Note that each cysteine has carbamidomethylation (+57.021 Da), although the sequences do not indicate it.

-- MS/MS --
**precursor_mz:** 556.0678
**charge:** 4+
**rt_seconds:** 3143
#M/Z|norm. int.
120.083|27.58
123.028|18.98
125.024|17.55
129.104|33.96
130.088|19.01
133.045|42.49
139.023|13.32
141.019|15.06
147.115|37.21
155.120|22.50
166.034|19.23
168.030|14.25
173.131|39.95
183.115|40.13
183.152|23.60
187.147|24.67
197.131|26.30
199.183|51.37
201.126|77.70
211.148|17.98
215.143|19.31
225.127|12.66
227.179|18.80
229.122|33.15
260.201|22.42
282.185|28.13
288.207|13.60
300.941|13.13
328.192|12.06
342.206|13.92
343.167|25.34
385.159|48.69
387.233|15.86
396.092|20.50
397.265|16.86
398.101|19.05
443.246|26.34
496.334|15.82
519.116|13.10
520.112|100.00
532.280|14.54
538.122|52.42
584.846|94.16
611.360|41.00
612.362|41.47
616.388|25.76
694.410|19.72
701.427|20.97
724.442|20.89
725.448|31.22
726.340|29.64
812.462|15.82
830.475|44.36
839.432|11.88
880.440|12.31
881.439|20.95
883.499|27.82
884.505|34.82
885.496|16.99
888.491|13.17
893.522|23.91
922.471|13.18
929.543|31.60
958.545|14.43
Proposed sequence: FGGHAGAAGLTLPLENVAELRK
Probability correct: 0.90
PTMs: none; Error: +18.3 ppm; Taxon: Brochothrix thermosphacta; Residues the ladder does not order: F1-G9, T11-L12, P13-L14, E15-V17, A18-R21
Peak identities:
mz,ion
120.083,immonium F
129.104,y1-18
130.088,y1-17
147.115,y1
584.846,y10^2
616.388,y5
726.340,b9
839.432,b10
922.471,b11-18
958.545,y8

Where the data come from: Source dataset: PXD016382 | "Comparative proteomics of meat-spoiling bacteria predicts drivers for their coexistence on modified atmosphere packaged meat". Experimental condition: material: bacterial cells; medium: meat simulation medium; time: exponential growth phase. Enzymatic digestion was performed using trypsin. The instrument was Q Exactive HF-X, and the fragmentation method was HCD.